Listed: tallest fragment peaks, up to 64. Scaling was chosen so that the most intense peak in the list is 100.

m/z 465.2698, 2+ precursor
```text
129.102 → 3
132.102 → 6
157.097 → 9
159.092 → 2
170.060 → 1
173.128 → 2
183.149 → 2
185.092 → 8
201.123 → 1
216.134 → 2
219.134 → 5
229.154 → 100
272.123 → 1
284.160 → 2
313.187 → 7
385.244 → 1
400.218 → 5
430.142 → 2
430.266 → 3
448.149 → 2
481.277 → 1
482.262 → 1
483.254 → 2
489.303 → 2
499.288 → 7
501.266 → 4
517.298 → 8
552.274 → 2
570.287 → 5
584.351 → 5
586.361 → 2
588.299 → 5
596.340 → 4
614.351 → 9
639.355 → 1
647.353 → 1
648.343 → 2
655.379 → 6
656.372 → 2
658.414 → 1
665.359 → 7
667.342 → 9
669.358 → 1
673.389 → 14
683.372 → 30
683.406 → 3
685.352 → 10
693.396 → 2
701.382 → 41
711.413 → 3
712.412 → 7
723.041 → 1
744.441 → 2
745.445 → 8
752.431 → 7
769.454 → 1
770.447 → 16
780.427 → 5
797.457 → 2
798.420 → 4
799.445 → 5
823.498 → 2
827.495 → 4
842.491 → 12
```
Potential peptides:
1) SPSKTSLPL	confident
PTMs: none
Calculated monoisotopic mass: 928.5229 Da
Error: +2.3 ppm
Backbone bonds with an ion: 8 of 8
Measured neutral mass: 928.525 Da
Ions assigned:
229.154  y2+
701.382  b7+
683.372  b7-H2O+
673.389  a7+
842.491  y8+
157.097  a2+
614.351  internal PSKTSL
745.445  y7+
185.092  b2+
313.187  internal PSK
132.102  y1+
570.287  b6-H2O+
588.299  b6+
400.218  b4+
780.427  b8-H2O+
501.266  b5+
430.266  internal KTSL
483.254  b5-H2O+
216.134  internal SK
173.128  internal SL-CO
658.414  y6+
201.123  internal SL
272.123  b3+

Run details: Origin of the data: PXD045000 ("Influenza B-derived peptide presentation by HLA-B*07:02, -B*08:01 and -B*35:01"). Organism(s): Homo sapiens. Experimental condition: strain: C1R.B*07:02; material: B-lymphoblastoid cells; genotype: transfected with HLA-B*07:02; treatment: uninfected; extract: HLA class I peptides immunopurified with W6/32 antibody; fraction: pool 5. Which protease was used? None; the peptides were measured undigested. MS used: Q Exactive.